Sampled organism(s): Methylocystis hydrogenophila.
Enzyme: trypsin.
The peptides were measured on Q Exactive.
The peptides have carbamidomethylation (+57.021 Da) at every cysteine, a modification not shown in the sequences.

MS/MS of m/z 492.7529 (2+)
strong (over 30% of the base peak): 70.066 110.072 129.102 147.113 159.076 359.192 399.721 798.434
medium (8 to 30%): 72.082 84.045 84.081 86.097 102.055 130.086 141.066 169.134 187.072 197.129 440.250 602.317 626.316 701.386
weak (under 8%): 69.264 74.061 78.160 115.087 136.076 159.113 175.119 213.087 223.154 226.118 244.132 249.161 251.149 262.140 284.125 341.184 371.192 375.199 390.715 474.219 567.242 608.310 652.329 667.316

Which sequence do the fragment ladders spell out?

For the precursor at m/z 492.7529 in charge state 2+, the neutral mass is 983.491 Da.

y series, read from the C-terminus, beginning at water plus a proton (19.018):
y1 147.113: +128.095 = K
y2 262.140: +115.027 = D
y3 359.192: +97.052 = P
y4 474.219: +115.027 = D
y5 602.317: +128.098 = K
y6 701.386: +99.069 = V
y7 798.434: +97.048 = P
Taking the last y ion from MH+ leaves 186.06 = maybe W, or A + D, or E + G; order not shown

For the b series, read from the N-terminus and start from a proton (1.007):
b(n) 187.072: +186.065 = maybe W, or A + D, or E + G; order not shown
b(n) 284.125: +97.053 = P
b(n) 626.316: +342.191 = maybe R + W; order not shown
From the last b ion to the whole peptide (MH+, less water): 340.17 = an open gap

These singly charged ions give only part of the sequence: [gap 186.065]PVKDPDK.

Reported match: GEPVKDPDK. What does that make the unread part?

GE weighs 186.064, for the gap of 186.065.
The peptide's calculated mass is 983.492 Da.

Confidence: almost certain
Interpreted peaks: immonium P 70.066; immonium V 72.082; immonium E-H2O 84.045; immonium K-NH3 84.081; immonium E 102.055; y1-H2O 129.102; y1-NH3 130.086; y1 147.113; a2 159.076; internal PV-CO 169.134; b2 187.072; internal PV 197.129; internal DP 213.087; y2-H2O 244.132; y2 262.140; b3 284.125; y3-H2O 341.184; y3 359.192; y7-H2O++ 390.715; y7++ 399.721; internal PVKD 440.250; y4 474.219; y5 602.317; b6 626.316; internal PVKDPD 652.329; y6 701.386; y7 798.434